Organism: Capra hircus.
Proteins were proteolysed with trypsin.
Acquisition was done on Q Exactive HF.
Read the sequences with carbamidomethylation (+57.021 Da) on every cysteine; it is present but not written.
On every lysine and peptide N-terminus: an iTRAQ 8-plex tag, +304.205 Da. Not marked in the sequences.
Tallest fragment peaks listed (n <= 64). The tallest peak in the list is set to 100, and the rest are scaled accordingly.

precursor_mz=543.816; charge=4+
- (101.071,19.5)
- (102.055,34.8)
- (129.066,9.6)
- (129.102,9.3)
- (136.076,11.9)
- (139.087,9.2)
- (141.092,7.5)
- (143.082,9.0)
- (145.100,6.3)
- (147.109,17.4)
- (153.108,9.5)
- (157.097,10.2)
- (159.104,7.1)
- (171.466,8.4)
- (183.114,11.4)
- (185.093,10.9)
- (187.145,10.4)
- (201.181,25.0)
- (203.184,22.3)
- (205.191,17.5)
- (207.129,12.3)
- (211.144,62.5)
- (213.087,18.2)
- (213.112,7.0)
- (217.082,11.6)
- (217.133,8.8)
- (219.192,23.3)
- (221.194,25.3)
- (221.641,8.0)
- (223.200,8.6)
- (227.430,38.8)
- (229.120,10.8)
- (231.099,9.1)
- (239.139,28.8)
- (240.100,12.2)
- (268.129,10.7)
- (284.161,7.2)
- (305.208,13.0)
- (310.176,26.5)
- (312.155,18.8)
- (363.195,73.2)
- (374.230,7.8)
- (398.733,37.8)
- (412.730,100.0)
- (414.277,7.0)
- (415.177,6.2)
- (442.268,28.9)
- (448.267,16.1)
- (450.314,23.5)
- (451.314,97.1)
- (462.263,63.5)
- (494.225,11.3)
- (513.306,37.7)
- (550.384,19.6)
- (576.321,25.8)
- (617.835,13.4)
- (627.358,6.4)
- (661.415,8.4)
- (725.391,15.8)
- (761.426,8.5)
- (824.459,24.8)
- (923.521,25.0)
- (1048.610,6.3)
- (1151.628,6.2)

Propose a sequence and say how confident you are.
HAPDVVLDTLEQVK
Assignment confidence: very strong, 99%

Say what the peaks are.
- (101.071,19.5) Q immonium
- (102.055,34.8) E immonium
- (129.066,9.6) ?
- (129.102,9.3) ?
- (136.076,11.9) ?
- (139.087,9.2) ?
- (141.092,7.5) ?
- (143.082,9.0) ?
- (145.100,6.3) ?
- (147.109,17.4) ?
- (153.108,9.5) ?
- (157.097,10.2) ?
- (159.104,7.1) ?
- (171.466,8.4) ?
- (183.114,11.4) ?
- (185.093,10.9) int PD-CO
- (187.145,10.4) ?
- (201.181,25.0) ?
- (203.184,22.3) ?
- (205.191,17.5) ?
- (207.129,12.3) ?
- (211.144,62.5) ?
- (213.087,18.2) int PD
- (213.112,7.0) ?
- (217.082,11.6) int DT
- (217.133,8.8) ?
- (219.192,23.3) ?
- (221.194,25.3) ?
- (221.641,8.0) b1++
- (223.200,8.6) ?
- (227.430,38.8) ?
- (229.120,10.8) int LD
- (231.099,9.1) ?
- (239.139,28.8) ?
- (240.100,12.2) ?
- (268.129,10.7) ?
- (284.161,7.2) ?
- (305.208,13.0) ?
- (310.176,26.5) ?
- (312.155,18.8) int PDV
- (363.195,73.2) b4++
- (374.230,7.8) ?
- (398.733,37.8) ?
- (412.730,100.0) b5++
- (414.277,7.0) a1
- (415.177,6.2) ?
- (442.268,28.9) b1
- (448.267,16.1) ?
- (450.314,23.5) ?
- (451.314,97.1) y1
- (462.263,63.5) b6++
- (494.225,11.3) ?
- (513.306,37.7) b2
- (550.384,19.6) y2
- (576.321,25.8) b8++
- (617.835,13.4) b9-H2O++
- (627.358,6.4) ?
- (661.415,8.4) y3-NH3
- (725.391,15.8) b4
- (761.426,8.5) ?
- (824.459,24.8) b5
- (923.521,25.0) b6
- (1048.610,6.3) ?
- (1151.628,6.2) b8